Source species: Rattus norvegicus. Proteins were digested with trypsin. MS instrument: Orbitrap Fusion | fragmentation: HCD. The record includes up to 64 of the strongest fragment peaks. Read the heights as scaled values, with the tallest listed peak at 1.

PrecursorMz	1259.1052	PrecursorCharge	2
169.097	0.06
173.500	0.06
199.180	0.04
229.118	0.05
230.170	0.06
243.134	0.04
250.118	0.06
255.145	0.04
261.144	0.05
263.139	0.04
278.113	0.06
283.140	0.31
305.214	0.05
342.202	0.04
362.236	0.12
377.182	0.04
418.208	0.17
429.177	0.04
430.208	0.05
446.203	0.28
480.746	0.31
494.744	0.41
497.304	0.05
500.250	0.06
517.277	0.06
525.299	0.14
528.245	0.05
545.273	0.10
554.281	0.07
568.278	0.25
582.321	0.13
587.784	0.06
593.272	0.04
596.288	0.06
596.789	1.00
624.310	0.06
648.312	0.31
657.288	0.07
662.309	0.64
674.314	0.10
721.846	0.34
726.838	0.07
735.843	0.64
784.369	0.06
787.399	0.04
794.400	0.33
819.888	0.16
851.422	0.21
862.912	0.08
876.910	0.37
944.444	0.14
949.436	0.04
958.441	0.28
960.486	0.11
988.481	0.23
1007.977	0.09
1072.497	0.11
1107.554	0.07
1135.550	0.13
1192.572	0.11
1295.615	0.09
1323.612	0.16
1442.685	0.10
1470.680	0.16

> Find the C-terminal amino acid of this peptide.
The residue is glutamate (E).

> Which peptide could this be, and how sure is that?
(tmtpro)-GYGPDGHFGMFPANYVELIE (confident)

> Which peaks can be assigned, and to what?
[(169.10, "internal PA"), (229.12, "internal VE"), (243.13, "y2-H2O"), (250.12, "internal NY-CO"), (261.14, "y2"), (263.14, "internal YV"), (278.11, "internal NY"), (283.14, "internal PAN"), (305.21, "whole tag"), (342.20, "internal VEL"), (362.24, "b1"), (377.18, "internal NYV"), (430.21, "internal FPAN"), (446.20, "internal PANY"), (497.30, "a2"), (525.30, "b2"), (545.27, "internal PANYV"), (582.32, "b3"), (662.31, "b10^2+"), (674.31, "internal PANYVE"), (726.84, "b11-H2O^2+"), (735.84, "b11^2+"), (784.37, "b12^2+"), (794.40, "b5"), (819.89, "b13^2+"), (851.42, "b6"), (876.91, "b14^2+"), (949.44, "b15-H2O^2+"), (958.44, "b15^2+"), (960.49, "a7"), (988.48, "b7"), (1007.98, "b16^2+"), (1072.50, "b17^2+"), (1107.55, "a8"), (1135.55, "b8"), (1192.57, "b9"), (1295.62, "a10"), (1323.61, "b10"), (1442.69, "a11"), (1470.68, "b11")]

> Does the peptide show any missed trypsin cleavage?
No, none.